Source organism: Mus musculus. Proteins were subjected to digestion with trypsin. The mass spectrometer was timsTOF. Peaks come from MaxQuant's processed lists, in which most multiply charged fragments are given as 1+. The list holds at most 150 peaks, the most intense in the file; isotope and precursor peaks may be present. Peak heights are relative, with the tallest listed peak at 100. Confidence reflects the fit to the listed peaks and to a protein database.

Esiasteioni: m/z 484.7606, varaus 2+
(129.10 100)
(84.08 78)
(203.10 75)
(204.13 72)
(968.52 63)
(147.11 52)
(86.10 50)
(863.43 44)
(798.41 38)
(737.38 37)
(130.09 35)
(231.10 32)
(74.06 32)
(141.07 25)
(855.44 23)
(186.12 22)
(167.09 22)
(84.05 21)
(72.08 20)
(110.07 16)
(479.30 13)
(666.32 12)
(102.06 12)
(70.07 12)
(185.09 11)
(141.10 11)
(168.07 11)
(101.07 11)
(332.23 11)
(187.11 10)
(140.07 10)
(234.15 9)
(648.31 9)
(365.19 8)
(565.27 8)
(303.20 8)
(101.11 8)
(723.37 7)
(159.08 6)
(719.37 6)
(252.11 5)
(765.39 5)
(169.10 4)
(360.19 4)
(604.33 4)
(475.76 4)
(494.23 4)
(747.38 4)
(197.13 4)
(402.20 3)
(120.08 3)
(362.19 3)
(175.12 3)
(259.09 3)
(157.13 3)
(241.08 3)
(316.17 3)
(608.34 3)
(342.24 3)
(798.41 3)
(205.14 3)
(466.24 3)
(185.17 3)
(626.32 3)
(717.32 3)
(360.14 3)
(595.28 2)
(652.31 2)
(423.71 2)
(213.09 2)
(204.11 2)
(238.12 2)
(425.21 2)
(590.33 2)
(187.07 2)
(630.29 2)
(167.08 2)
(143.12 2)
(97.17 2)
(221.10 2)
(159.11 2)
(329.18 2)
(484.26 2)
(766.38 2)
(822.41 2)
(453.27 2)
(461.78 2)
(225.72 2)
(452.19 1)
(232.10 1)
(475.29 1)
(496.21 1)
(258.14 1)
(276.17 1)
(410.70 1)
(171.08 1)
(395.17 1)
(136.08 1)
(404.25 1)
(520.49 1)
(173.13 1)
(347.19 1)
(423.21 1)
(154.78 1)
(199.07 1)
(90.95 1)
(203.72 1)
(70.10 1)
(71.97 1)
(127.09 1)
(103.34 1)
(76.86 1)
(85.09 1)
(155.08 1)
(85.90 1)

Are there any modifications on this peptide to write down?
Affirmative: carbamidomethylation on H3.

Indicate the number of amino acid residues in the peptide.
It contains 9 residues.

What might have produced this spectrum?
1. LGH[+57.0215]EATVGK, 85%

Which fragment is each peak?
147.11,y1
204.13,y2
303.20,y3
404.25,y4
475.29,y5
604.33,y6
798.41,y7
855.44,y8
365.19,b3
494.23,b4
565.27,b5
666.32,b6
765.39,b7
822.41,b8
129.10,y1-H2O
130.09,y1-NH3
186.12,y2-H2O
187.11,y2-NH3
347.19,b3-H2O
648.31,b6-H2O
747.38,b7-H2O
143.12,a2
466.24,a4
475.76,precursor-H2O++
968.52,precursor
258.14,internal TVG
329.18,internal ATVG
395.17,internal H[+57.0215]EA
452.19,internal GH[+57.0215]EA
72.08,immonium V
74.06,immonium T
84.05,immonium E-H2O
84.08,immonium K-NH3
86.10,immonium L/I
101.11,immonium K
102.06,immonium E
110.07,immonium H
85.09,immonium K-NH3 iso1
205.14,y2 iso1